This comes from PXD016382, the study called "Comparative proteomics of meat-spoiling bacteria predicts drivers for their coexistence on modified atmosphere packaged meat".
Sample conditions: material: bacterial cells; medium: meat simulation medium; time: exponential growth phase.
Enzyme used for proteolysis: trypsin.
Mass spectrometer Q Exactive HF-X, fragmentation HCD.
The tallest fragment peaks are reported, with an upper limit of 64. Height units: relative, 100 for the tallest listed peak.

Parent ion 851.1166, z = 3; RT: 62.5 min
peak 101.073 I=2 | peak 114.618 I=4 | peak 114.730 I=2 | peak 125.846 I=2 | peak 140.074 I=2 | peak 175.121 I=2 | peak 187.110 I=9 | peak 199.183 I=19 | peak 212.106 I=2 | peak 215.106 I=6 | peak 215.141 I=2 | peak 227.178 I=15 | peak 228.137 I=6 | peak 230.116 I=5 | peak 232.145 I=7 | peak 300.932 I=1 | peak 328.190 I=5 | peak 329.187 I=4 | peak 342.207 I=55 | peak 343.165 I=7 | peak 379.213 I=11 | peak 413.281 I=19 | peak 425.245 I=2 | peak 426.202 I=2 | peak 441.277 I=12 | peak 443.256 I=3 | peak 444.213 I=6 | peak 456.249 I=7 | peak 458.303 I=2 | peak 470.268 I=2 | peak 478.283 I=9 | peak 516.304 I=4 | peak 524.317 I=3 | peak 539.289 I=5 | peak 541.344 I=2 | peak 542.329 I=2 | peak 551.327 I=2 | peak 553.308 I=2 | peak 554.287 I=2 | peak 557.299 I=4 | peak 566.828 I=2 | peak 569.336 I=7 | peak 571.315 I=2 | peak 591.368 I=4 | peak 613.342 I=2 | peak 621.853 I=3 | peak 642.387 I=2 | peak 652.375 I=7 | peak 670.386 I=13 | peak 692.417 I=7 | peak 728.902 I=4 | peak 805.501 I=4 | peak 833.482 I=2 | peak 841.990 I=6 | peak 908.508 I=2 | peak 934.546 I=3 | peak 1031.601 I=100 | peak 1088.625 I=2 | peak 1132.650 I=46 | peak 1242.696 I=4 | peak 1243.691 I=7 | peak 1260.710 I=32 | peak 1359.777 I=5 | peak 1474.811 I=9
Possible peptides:
1. QM(+15.99)FVVDPMLATGGSAIMAIDALKR - 0.45
2. QMFVVDPM(+15.99)LATGGSAIMAIDALKR - 0.10
Too few site-determining ions to place the modification firmly.
Matched peaks for the leading candidate:
175.12,y1
551.33,y10++
1474.81,y15
908.51,y18++
542.33,y10-H2O++
728.90,y15-H2O++
101.07,a1